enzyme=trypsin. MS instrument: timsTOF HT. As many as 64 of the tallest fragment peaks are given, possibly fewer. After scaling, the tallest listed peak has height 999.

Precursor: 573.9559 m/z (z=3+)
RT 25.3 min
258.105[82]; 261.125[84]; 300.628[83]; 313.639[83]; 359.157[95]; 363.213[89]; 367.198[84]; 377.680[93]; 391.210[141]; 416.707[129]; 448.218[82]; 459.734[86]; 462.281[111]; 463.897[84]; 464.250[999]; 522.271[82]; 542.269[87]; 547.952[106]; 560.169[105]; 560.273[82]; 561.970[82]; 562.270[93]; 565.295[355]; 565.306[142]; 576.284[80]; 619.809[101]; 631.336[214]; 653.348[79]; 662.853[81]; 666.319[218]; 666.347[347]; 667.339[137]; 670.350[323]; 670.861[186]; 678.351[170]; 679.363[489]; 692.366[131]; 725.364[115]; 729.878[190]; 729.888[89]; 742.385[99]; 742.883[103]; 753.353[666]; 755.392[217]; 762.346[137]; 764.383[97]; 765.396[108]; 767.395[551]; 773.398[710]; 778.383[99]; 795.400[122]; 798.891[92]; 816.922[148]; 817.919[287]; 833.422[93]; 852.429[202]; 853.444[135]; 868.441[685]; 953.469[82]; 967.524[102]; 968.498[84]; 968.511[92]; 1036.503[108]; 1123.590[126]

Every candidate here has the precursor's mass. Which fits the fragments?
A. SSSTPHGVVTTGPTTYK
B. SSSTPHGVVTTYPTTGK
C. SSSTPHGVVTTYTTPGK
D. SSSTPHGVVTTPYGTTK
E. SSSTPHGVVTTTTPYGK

Choice E (SSSTPHGVVTTTTPYGK).

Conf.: very high, 99%
Ions assigned:
261.125 → internal PY
367.198 → y3
391.210 → internal PHGV
464.250 → y4
565.295 → y5
619.809 → b13-18(2+)
666.347 → y6
670.350 → y13-18(2+)
679.363 → y13(2+)
729.878 → y14(2+)
753.353 → b8
764.383 → y15-18(2+)
767.395 → y7
773.398 → y15(2+)
778.383 → b16-18(2+)
816.922 → y16(2+)
852.429 → b9
868.441 → y8
953.469 → b10
967.524 → y9
1036.503 → b11-18
1123.590 → y11